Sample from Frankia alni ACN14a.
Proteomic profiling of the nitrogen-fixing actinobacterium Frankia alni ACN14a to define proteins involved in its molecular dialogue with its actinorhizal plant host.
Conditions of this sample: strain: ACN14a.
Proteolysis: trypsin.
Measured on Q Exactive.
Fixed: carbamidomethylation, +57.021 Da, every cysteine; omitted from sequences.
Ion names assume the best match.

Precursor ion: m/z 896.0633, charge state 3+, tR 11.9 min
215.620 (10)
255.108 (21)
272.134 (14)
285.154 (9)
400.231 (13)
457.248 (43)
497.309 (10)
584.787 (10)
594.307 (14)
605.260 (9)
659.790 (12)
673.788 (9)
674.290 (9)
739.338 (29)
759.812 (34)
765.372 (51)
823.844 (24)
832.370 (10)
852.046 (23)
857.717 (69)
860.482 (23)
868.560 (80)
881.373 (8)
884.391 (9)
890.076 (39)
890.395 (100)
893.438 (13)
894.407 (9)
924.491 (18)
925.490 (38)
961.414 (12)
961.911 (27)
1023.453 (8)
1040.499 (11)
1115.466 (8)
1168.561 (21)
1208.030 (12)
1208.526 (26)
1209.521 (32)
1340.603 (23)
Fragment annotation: 255.108 -> b(2)-NH3 | 272.134 -> b(2) | 400.231 -> y(4) | 457.248 -> y(5) | 584.787 -> y(11)^2 | 594.307 -> y(6) | 605.260 -> b(11)^2 | 673.788 -> b(12)^2 | 674.290 -> b(12)^2 M+1 | 739.338 -> y(14)^2 | 759.812 -> b(14)^2 | 765.372 -> b(7) | 823.844 -> b(15)^2 | 832.370 -> y(16)^2 | 857.717 -> y(24)^3 | 890.076 -> parent-H2O^3 | 890.395 -> parent-NH3^3 | 893.438 -> y(9) | 894.407 -> b(8) | 961.414 -> b(17)^2 | 961.911 -> b(17)^2 M+1 | 1023.453 -> b(9) | 1040.499 -> y(10) | 1115.466 -> b(20)^2 | 1168.561 -> y(11) | 1208.030 -> y(23)^2 | 1208.526 -> y(23)^2 M+1 | 1209.521 -> b(11) | 1340.603 -> y(13)
Candidates, best first:
1. DRPSTAHEEGEHGDQFQGNHGPAGR: almost certain
Formula: C109H160N40O41 | Monoisotopic mass: 2685.1665 Da | Share of listed intensity explained: 74% | Bonds covered: 14 of 24 | Taxon: Frankia alni | Order not shown by the fragments: P3-H7, G10-E11, G13-D14, G18-N19, P22-R25